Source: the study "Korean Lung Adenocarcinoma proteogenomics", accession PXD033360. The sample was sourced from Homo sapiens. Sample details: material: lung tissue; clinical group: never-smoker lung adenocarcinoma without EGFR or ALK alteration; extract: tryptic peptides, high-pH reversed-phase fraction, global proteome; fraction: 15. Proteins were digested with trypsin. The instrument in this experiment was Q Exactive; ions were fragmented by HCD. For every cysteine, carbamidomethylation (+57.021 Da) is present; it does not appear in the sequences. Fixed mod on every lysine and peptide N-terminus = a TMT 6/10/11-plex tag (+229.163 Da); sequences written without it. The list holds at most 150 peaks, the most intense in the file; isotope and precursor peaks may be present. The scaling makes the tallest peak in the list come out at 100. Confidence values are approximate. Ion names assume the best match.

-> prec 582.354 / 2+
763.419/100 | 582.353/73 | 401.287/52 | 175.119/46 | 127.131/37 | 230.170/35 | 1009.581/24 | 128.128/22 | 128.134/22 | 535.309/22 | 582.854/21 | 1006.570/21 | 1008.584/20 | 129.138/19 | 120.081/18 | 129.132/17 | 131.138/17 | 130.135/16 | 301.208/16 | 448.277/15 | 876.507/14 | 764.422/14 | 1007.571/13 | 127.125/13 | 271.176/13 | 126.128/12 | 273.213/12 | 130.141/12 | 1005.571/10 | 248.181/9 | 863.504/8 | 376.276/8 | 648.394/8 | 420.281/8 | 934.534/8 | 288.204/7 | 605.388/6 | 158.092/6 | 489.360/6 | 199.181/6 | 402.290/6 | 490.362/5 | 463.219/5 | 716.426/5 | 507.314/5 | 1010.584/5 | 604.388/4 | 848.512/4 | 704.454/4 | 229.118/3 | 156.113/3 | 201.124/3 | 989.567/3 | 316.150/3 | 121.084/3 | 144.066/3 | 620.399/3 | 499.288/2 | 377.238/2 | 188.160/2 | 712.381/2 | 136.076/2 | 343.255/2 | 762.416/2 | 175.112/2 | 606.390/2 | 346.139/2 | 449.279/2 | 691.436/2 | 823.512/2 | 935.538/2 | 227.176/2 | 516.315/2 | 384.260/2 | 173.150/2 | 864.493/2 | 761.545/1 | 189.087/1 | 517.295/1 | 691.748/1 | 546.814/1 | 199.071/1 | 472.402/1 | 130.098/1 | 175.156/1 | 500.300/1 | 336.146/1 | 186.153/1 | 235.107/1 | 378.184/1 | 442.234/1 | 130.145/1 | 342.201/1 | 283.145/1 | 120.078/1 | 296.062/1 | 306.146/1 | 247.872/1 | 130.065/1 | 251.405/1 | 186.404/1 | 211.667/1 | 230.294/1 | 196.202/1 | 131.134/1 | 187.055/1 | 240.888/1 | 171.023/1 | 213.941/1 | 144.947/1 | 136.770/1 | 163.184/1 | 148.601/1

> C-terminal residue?
R (arginine).

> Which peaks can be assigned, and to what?
175.12: y1 +R
288.20: y2 +I
401.29: y3 +I
516.32: y4 +D
716.43: y6 +SI
863.50: y7 +F
301.21: b1 +A
448.28: b2 +F
535.31: b3 +S
648.39: b4 +I
763.42: b5 +D
876.51: b6 +I
158.09: y1-NH3
271.18: y2-NH3
384.26: y3-NH3
499.29: y4-NH3
517.30: b3-H2O
273.21: a1
420.28: a2
507.31: a3
620.40: a4
848.51: a6
582.35: p^2
199.18: internal II-CO
201.12: internal SI
227.18: internal II
229.12: internal ID
235.11: internal FS
316.15: internal SID
342.20: internal IDI
463.22: internal FSID
120.08: Imm-F
230.17: cleaved tag
126.13: reporter
127.13: reporter
127.13: reporter
128.13: reporter
128.13: reporter
129.13: reporter
129.14: reporter
130.14: reporter
130.14: reporter
130.15: reporter
131.13: reporter
131.14: reporter
121.08: Imm-F+i
402.29: y3+i
449.28: b2+i
582.85: p^2+i
764.42: b5+i

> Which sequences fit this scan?
AFSIDIIR (confident)

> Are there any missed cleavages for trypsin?
Missed cleavages: none.

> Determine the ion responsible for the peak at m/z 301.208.
What appears at m/z 301.208 is b1, namely the first residue (A), charge 1+.

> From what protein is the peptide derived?
Microtubule-actin cross-linking factor 1, isoforms 6/7 (MACF1, O94854), residues 1843 to 1850.